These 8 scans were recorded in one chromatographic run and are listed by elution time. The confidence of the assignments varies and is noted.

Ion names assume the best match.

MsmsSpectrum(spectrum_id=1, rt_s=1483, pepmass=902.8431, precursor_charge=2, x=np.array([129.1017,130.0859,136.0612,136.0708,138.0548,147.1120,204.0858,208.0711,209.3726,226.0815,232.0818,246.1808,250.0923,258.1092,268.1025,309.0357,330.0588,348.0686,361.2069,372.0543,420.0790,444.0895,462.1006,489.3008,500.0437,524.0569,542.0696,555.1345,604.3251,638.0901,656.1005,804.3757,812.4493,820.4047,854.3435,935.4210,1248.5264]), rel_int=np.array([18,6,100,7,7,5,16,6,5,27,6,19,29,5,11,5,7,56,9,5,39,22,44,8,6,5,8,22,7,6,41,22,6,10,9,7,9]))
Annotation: y1 147.11, y2 246.18, y3 361.21, y4 489.30, y5 604.33, y7 820.40, y8 935.42, y1-H2O 129.10, y1-NH3 130.09, y11-H3PO4 1248.53
Match: NSQEDS[Phospho]EDSEDKDVK (70%); alternatively NS[Phospho]QEDSEDSEDKDVK (15%)

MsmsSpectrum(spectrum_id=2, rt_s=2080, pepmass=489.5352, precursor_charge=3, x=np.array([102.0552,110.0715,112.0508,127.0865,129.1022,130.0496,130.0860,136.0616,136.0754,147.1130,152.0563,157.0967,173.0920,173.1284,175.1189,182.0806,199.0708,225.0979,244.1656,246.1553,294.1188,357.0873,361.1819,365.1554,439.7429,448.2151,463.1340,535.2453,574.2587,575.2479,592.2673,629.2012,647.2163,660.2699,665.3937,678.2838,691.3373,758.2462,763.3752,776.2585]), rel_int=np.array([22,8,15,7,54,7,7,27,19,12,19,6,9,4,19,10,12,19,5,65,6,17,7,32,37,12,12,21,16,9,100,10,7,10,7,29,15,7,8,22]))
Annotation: y1 175.12, y2 246.16, y3 361.18, y4 448.22, y5 535.25, y6 592.27, y7 691.34, b2 225.10, b4 463.13, b6 647.22, b7 776.26, y6-H2O 574.26, b3-H3PO4 294.12, b4-H3PO4 365.16, b6-H2O 629.20, b7-H3PO4 678.28, b7-H2O 758.25, internal VG-CO 129.10, internal VG 157.10, E immonium 102.06, H immonium 110.07
Match: SHS[Phospho]APSEVGSSDAR (95%)
Explained intensity: 67%
Residues the ladder does not order: S1-H2, S3-A4, P5-S6

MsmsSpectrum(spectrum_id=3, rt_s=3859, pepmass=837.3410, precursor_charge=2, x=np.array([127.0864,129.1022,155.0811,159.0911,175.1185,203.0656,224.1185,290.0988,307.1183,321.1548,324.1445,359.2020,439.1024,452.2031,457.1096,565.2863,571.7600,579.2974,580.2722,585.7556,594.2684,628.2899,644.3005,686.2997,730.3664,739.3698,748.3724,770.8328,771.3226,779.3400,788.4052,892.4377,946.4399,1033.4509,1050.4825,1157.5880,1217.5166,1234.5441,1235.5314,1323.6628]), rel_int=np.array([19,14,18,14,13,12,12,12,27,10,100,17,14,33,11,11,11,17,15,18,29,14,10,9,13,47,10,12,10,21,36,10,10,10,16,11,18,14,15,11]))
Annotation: b2 324.14, b3 452.20, b4 565.29, b9++ 594.27, y2-H3PO4 203.07, y3-H3PO4 290.10, b8-NH3 1033.45, b9-NH3++ 585.76, W immonium 159.09
Match: WHQLQNENHVSS[Phospho]D (60%); alternatively WHQLQNENHVS[Phospho]SD (35%)

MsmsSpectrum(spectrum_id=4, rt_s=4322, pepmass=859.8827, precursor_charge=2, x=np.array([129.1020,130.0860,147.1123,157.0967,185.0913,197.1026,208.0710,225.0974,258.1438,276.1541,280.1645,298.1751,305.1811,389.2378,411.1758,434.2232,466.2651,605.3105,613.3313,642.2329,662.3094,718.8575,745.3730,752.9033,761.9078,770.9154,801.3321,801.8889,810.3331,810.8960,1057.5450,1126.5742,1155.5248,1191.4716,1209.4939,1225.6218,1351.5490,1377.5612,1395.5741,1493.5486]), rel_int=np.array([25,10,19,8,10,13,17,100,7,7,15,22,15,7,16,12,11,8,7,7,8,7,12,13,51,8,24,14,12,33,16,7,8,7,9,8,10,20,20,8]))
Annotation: y1 147.11, y3 305.18, y4 434.22, y10 1155.52, b2 185.09, b3 298.18, y1-H2O 129.10, y1-NH3 130.09, y7-H3PO4 745.37, y10-H3PO4 1057.55, y12-H3PO4++ 662.31, y13-H3PO4++ 718.86, b3-H2O 280.16, b5-H3PO4 466.27, a2 157.10, p-H3PO4++ 810.90
Match: SPLVS[Phospho]PSKS[Phospho]LEEGTK (95%); alternatively SPLVS[Phospho]PS[Phospho]KSLEEGTK (5%)
Explained intensity: 37%
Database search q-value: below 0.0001
Residues the ladder does not order: S1-P2, V4-S5, P6-E11, G13-T14

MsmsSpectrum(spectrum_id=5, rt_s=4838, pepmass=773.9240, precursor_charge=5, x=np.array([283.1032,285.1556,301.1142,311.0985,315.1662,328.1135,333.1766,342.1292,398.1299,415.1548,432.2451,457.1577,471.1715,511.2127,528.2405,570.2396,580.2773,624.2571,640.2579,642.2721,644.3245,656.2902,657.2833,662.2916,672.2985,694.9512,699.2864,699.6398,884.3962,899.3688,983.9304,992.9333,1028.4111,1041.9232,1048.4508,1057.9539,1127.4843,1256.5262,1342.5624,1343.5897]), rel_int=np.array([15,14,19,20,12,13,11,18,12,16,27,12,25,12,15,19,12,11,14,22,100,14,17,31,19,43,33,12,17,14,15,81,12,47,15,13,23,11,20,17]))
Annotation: y3 333.18, y4 432.25, y6 644.32, y10++ 580.28, y16+++ 624.26, y18++ 1041.92, y18+++ 694.95, b3 301.11, b4 415.15, b5 528.24, b6 657.28, b12++ 656.29, y3-H2O 315.17, y12-H3PO4 1343.59, y12-H3PO4++ 672.30, y18-H3PO4++ 992.93, b3-H2O 283.10, b4-NH3 398.13, b5-NH3 511.21, b6-NH3 640.26, internal GNL 285.16, internal PDD 328.11, internal PED 342.13, internal EPDD 457.16, internal PEDE 471.17, internal PEDEV 570.24, internal PDDEGK 642.27, internal PEDEVE 699.29
Match: NEGNLENEGKPEDEVEPDDEGKS[Phospho]DEEEKPDVEGK (90%)
Explained intensity: 77%
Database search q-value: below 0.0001
Residues the ladder does not order: N1-G3, N7-E12, D13-E16, P17-D18, D19-D24, E25-K28, P29-D30, E32-K34

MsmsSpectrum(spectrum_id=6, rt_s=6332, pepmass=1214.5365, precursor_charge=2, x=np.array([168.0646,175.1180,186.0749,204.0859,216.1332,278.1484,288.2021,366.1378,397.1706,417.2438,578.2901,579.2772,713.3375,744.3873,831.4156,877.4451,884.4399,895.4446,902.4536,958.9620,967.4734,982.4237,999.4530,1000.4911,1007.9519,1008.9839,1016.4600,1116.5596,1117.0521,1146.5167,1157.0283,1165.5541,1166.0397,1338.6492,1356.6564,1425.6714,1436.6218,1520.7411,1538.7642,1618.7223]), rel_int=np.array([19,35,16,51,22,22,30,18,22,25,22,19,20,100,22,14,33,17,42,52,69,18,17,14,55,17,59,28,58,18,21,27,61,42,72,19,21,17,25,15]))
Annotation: y1 175.12, y2 288.20, y3 417.24, y6 744.39, y7 831.42, y8 902.45, y10 1146.52, y12 1356.66, y18++ 1016.46, b2 216.13, y8-H2O 884.44, y12-H2O 1338.65, y13-H3PO4 1425.67, y13-H3PO4++ 713.34, y14-H3PO4 1538.76, y14-H2O 1618.72, y18-H3PO4++ 967.47, y18-NH3++ 1007.95
Match: SKT[Phospho]PPSNLS[Phospho]PIEDASPTEELR (85%); alternatively S[Phospho]KTPPSNLS[Phospho]PIEDASPTEELR (10%)
Explained intensity: 55%
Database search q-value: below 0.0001
Residues the ladder does not order: S1-K2, P4-S9, P10-I11, E12-D13, P16-E18

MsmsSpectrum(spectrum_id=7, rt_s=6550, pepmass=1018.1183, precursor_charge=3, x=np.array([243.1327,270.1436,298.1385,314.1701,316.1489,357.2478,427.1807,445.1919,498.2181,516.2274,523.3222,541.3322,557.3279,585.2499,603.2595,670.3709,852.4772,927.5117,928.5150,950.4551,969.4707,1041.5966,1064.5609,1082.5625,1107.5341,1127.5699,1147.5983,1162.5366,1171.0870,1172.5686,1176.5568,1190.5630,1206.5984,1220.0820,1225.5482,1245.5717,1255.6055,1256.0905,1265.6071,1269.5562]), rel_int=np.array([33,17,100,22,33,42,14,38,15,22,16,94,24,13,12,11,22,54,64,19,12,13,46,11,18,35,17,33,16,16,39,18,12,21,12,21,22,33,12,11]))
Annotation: y3 357.25, y5 541.33, y6 670.37, y8 950.46, y10 1162.54, y21++ 1225.55, b3 316.15, b4 445.19, b5 516.23, b6 603.26, y5-H2O 523.32, y8-H3PO4 852.48, y10-H3PO4 1064.56, y11-H3PO4 1245.57, y21-H3PO4++ 1176.56, b3-H2O 298.14, b4-H2O 427.18, b5-H2O 498.22, b6-H2O 585.25, internal LE 243.13, internal LEA 314.17
Match: DSLEASPVLEDNSSHKT[Phospho]PDS[Phospho]LEPSPLK (80%)

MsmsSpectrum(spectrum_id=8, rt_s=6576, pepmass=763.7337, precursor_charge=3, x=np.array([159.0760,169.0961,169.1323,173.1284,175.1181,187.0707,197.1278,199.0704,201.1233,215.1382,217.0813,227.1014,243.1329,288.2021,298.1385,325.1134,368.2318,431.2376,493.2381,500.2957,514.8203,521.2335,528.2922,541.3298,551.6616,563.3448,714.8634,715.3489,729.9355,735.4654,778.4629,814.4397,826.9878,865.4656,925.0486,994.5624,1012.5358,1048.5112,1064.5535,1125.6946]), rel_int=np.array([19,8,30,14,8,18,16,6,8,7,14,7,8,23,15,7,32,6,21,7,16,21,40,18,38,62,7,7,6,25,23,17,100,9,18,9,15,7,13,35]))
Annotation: y1 175.12, y6 735.47, y6++ 368.23, y9++ 514.82, y10 1125.69, y10++ 563.34, y13++ 729.94, y14++ 778.46, y15++ 826.99, y17++ 925.05, b2 187.07, a2 159.08, internal PV-CO 169.13, internal PV 197.13, internal PPHV 431.24, internal PPPHV 528.29
Match: DASS[Phospho]PVPPPHVPPPVPPLRPR (75%); alternatively DAS[Phospho]SPVPPPHVPPPVPPLRPR (15%)

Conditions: The study covers Macaca mulatta and Rattus norvegicus. Experimental condition: material: dorsolateral prefrontal cortex; time: 15.5 years of age; age group: young; extract: heat-stable fraction, TiO2 phosphopeptide enrichment. Digest: trypsin. Analysis was carried out on Q Exactive.